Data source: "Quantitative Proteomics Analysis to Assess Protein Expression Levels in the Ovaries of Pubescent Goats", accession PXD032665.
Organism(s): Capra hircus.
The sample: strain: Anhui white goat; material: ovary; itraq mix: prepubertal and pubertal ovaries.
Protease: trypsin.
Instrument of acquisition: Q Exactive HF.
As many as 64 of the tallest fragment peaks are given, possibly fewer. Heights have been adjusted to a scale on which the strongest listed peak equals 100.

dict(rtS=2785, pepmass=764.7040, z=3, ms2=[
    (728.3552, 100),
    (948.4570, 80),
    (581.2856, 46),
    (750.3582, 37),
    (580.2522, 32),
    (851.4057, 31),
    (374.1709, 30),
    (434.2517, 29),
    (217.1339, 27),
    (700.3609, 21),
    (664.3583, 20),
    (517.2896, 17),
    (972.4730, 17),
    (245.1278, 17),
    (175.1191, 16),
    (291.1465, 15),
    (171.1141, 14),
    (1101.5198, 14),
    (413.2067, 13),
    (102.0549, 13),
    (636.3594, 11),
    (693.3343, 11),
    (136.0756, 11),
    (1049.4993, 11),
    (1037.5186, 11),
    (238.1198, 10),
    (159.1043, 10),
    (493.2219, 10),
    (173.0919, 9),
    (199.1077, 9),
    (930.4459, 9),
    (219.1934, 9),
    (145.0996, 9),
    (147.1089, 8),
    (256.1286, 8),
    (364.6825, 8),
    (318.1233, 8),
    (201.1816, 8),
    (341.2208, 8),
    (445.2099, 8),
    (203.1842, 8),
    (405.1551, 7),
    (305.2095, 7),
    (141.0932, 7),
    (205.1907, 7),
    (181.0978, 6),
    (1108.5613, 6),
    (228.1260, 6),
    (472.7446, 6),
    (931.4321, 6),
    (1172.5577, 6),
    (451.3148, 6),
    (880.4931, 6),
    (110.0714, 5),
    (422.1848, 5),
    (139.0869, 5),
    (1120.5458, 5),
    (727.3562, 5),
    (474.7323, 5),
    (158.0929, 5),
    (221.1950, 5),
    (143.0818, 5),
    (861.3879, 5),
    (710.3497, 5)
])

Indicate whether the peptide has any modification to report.
Yes, it is modified: an iTRAQ 8-plex tag on the N-terminus, oxidation on M2 and carbamidomethylation on C17.

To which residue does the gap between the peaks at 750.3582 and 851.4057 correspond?
The residue matching the gap of 101.0475 is threonine (T), residue mass 101.0477.

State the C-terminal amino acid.
R = arginine.

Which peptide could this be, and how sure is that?
[iTRAQ8plex]-EM[Oxidation]FPFEAATPTGISASC[Carbamidomethyl]R (0.99)

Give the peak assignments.
175.1191 = y1, 422.1848 = y3, 493.2219 = y4, 580.2522 = y5, 693.3343 = y6, 750.3582 = y7, 851.4057 = y8, 948.4570 = y9, 474.7323 = y9^2, 1049.4993 = y10, 1120.5458 = y11, 434.2517 = b1, 581.2856 = b2, 728.3552 = b3, 972.4730 = b5, 1101.5198 = b6, 1172.5577 = b7, 158.0929 = y1-NH3, 318.1233 = y2-NH3, 405.1551 = y3-NH3, 930.4459 = y9-H2O, 931.4321 = y9-NH3, 517.2896 = b2-CH4SO, 664.3583 = b3-CH4SO, 710.3497 = b3-H2O, 1037.5186 = b6-CH4SO, 1108.5613 = b7-CH4SO, 700.3609 = a3, 143.0818 = AA internal, 171.1141 = GI internal, 173.0919 = AT internal, 181.0978 = TP-H2O internal, 199.1077 = TP internal, 217.1339 = FP-CO internal, 238.1198 = PTG-H2O internal, 245.1278 = FP internal, 256.1286 = PTG internal, 374.1709 = PFE internal, 445.2099 = PFEA internal, 102.0549 = Imm-E

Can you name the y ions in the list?
y1, y3, y4, y5, y6, y7, y8, y9, y10 and y11.

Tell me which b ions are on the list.
b1, b2, b3, b5, b6 and b7.

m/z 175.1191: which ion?
The peak at m/z 175.1191 is y1: the last residue (R), charge 1+.